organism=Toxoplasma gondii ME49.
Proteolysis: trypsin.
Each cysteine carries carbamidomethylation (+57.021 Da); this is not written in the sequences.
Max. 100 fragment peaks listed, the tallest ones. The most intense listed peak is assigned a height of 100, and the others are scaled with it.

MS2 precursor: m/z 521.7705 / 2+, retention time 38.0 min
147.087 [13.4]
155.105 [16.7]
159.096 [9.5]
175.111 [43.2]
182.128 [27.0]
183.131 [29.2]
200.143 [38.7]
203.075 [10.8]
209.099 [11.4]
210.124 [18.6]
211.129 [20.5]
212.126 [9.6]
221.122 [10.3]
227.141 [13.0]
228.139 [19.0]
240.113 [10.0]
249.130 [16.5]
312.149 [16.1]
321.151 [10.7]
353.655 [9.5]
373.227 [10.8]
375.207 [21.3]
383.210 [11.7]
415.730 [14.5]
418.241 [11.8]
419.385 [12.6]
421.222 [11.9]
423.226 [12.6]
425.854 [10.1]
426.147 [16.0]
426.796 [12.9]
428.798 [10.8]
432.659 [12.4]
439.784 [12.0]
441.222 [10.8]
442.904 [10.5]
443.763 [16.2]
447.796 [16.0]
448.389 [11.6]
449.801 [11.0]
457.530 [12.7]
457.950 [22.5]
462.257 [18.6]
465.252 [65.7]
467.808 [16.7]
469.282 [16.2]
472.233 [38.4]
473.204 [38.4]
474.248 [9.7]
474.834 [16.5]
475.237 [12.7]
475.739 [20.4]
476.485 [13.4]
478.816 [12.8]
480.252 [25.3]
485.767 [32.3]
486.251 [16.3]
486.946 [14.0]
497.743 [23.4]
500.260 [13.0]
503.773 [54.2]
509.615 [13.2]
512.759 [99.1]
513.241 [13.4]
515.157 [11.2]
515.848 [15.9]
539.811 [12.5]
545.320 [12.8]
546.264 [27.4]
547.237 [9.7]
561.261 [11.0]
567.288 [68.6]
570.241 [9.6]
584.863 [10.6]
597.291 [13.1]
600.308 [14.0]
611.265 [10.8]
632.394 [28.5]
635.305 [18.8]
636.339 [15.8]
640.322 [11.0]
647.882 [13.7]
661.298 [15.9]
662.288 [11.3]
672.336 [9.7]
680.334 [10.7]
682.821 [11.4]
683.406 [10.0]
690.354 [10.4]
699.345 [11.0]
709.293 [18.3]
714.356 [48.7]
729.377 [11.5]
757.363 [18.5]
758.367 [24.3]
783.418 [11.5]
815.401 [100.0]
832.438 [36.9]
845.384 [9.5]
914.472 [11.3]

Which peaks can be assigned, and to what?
{"y(4)": 480.252, "y(5)": 567.288, "y(6)": 714.356, "y(7)": 815.401, "y(8)": 914.472, "b(2)-H2O": 210.124, "precursor-H2O²⁺": 512.759}

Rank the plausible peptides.
QVTFSSFAR, high, 99%

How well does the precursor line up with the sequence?
Referenced to the computed m/z of 521.7694, the error is +2.0 ppm.

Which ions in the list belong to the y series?
y4, y5, y6, y7 and y8.